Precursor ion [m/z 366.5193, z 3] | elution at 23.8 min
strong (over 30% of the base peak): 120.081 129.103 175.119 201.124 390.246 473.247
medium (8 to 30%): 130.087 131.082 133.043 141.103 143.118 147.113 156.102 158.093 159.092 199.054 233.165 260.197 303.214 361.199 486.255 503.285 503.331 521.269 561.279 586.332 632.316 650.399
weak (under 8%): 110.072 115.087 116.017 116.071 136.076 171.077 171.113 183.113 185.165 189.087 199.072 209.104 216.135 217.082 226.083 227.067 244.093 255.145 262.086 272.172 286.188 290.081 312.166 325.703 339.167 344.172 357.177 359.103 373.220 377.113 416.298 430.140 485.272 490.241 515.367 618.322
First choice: C[+57.0215]ESAFLSKR (firm, 99%)
PTMs: carbamidomethylation on C1; Calculated mass: 1096.5335 Da; Mass error: +2.3 ppm; Cleavages seen: 7 of 8; Protein's organism: Mus musculus; Precursor neutral mass: 1096.536 Da
Marked peaks: imm F at 120.081, a1 at 133.043, y1-NH3 at 158.093, y1 at 175.119, a2 at 262.086, y2-NH3 at 286.188, b2 at 290.081, y2 at 303.214, y5++ at 325.703, b3-H2O at 359.103, y3-NH3 at 373.220, b3 at 377.113, y3 at 390.246, b4-H2O at 430.140, y4 at 503.331, y5 at 650.399

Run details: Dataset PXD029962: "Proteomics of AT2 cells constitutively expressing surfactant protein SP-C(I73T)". Sample origin: Mus musculus. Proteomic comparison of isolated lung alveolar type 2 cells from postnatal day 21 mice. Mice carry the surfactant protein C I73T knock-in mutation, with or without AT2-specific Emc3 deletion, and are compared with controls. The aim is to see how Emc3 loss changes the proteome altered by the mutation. Experimental condition: strain: C57BL/6J; material: isolated lung alveolar type 2 cells; genotype: Sftpc I73T knock-in (I73T/CreERT). The proteins underwent trypsin digestion. Instrument: Q Exactive HF; fragmentation: HCD.